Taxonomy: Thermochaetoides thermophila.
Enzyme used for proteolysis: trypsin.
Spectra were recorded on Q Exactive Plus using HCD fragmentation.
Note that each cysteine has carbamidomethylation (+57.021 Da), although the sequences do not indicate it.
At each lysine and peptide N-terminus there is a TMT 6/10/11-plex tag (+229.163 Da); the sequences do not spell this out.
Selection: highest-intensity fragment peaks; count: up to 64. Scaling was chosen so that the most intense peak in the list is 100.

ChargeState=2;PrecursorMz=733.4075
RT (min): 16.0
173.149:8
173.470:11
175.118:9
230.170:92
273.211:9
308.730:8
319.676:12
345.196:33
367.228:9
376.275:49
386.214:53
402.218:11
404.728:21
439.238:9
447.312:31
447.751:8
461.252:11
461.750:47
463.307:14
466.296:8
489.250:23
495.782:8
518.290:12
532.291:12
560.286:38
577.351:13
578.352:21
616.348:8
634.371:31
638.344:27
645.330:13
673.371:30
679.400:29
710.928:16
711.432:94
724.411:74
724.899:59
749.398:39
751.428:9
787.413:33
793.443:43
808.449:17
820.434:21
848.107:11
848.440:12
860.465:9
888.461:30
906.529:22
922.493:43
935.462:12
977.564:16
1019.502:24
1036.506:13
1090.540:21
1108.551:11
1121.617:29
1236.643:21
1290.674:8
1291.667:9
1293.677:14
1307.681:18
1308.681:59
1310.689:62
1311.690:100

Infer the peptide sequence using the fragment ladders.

With a charge of 2+, the precursor at m/z 733.4075 amounts to 1464.800 Da as a neutral molecule.

Reading from the C-terminal end, the y series starts at water plus a proton (19.018):
y1 376.275: +357.257 = K(+229.16)
y2 447.312: +71.037 = A
y3 578.352: +131.040 = M
y4 679.400: +101.048 = T
y5 793.443: +114.043 = N
y6 906.529: +113.086 = L/I
y7 977.564: +71.035 = A
y9 1121.617: +144.053 = maybe G + S; order not shown
Last y ion to MH+: 344.19 = perhaps D, after taking off the terminal +229.16

b series, N-terminal end first, starting from the mass of a proton (1.007):
b1 345.196: +344.189 = perhaps D, after taking off the terminal +229.16
b2 402.218: +57.022 = G
b3 489.250: +87.032 = S
b4 560.286: +71.036 = A
b5 673.371: +113.085 = L/I
b6 787.413: +114.042 = N
b7 888.461: +101.048 = T
b8 1019.502: +131.041 = M
b9 1090.540: +71.038 = A
Spacing between the final b ion and MH+ minus water: 357.26 = K(+229.16)

Reading, N- to C-terminus: [344.189 Da]GSALNTMAK (unresolved stretches are given as masses). Any L could be I.

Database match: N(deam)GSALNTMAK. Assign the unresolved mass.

344.189: (tmt)-N(deam), 344.190 by calculation
Calculated mass 1464.801 Da; observed 1464.800 Da.

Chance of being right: 0.99
Peak identities:
ion	m/z
intact tag	230.170
b1	345.196
y1	376.275
b2	402.218
y2	447.312
a3	461.252
b3	489.250
a4	532.291
b4	560.286
y3	578.352
b5	673.371
y4	679.400
precursor-NH3++	724.899
b6	787.413
y5	793.443
a7	860.465
b7	888.461
y6	906.529
y7	977.564
b8	1019.502
b9	1090.540
y9	1121.617